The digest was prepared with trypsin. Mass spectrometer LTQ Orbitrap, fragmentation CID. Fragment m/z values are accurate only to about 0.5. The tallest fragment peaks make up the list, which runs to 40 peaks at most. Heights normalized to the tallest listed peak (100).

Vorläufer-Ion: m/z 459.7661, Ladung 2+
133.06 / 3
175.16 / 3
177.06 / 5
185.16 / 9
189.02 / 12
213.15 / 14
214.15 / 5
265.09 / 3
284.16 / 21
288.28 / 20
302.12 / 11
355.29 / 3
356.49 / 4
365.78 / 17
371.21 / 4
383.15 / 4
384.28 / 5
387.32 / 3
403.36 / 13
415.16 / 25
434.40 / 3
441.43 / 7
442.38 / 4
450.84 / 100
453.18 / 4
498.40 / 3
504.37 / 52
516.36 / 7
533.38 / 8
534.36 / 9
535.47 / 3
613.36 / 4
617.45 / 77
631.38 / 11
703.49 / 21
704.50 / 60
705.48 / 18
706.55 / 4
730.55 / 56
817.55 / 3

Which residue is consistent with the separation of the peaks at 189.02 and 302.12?
gap=113.10; residue=leucine or isoleucine (L/I); residue mass=113.08

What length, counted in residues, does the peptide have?
Residue count: 8.

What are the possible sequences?
1. STIITDIR | very high

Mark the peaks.
175.16 [y1]; 189.02 [b2]; 284.16 [b3-H2O]; 288.28 [y2]; 302.12 [b3]; 365.78 [y6²⁺]; 387.32 [a4]; 403.36 [y3]; 450.84 [p-H2O²⁺]; 498.40 [b5-H2O]; 504.37 [y4]; 516.36 [b5]; 613.36 [b6-H2O]; 617.45 [y5]; 631.38 [b6]; 730.55 [y6]

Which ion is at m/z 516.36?
The peak at m/z 516.36 is assigned to b5, which represents the first 5 residues (STIIT), charge 1+.

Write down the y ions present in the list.
y1, y2, y3, y4, y5 and y6.